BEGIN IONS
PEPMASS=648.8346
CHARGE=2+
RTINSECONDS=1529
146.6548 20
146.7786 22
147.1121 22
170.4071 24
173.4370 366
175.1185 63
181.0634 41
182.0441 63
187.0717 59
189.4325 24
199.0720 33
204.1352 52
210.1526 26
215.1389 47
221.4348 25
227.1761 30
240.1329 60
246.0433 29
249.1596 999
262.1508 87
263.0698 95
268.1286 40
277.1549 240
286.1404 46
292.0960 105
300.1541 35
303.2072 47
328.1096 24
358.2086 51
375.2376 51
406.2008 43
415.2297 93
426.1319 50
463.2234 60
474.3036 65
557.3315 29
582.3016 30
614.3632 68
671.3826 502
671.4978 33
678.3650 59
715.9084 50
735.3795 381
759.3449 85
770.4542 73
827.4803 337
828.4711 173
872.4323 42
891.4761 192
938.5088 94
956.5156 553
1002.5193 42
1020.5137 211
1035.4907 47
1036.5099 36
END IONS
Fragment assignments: 175.1185 y1+; 262.1508 y2+; 375.2376 y3+; 474.3036 y4+; 678.3650 y6+; 735.3795 y7+; 891.4761 y9+; 1020.5137 y10+; 277.1549 b2+; 406.2008 b3+; 463.2234 b4+; 358.2086 y3-NH3+; 614.3632 y6-CH4SO+; 671.3826 y7-CH4SO+; 770.4542 y8-CH4SO+; 956.5156 y10-CH4SO+; 1002.5193 y10-H2O+; 249.1596 a2+; 187.0717 int EG; 268.1286 int EGV-H2O; 286.1404 int EGV; 300.1541 int IEG
Ranking:
1. YIEGVGGM[Oxidation]VISR - 99%
Modified residues: oxidation on M8
Chemical formula: C56H93N15O18S
Monoisotopic mass: 1295.6544 Da
Cleavages seen: 9 of 11
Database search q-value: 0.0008
Source protein: Recombinase Tn1549-like, CTn2-Orf34 (CD630_04360, Q188M4)
Protein positions: 213-224
Observed mass: 1295.655 Da
Residues whose order the peaks leave open: Y1-I2, G7-M8

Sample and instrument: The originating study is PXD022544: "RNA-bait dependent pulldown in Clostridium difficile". Sampled organism(s): Clostridioides difficile 630. Sample details: strain: 630; material: cell lysate; extract: RNA-bait pull-down eluate (streptavidin beads). Proteins were cut into peptides with trypsin. Fragmentation was carried out by HCD, with Orbitrap Fusion as the instrument.